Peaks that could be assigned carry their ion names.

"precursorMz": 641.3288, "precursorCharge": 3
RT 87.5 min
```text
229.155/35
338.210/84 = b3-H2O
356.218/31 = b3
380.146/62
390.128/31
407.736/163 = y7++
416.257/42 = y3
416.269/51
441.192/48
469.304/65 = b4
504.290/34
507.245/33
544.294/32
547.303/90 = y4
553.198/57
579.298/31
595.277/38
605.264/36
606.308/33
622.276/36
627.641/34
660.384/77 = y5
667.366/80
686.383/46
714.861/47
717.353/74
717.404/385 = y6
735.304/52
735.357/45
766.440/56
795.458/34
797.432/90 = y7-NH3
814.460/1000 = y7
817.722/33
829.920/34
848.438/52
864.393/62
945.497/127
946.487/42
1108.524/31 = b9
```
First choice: EIILAEYEM(+15.99)PGLMQLR, probability 0.90
Elemental formula: C85H140N20O26S2 | Calculated monoisotopic mass: 1920.9689 Da | Backbone bonds with an ion: 7 of 15 | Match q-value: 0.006 | Neutral mass: 1920.965 Da

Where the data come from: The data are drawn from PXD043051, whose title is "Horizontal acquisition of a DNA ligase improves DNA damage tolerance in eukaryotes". In terms of species, the sample is from Adineta vaga. Sample details: material: whole animal soluble protein extract. Enzymatic digestion was performed using trypsin. Mass spectrometer: timsTOF Pro.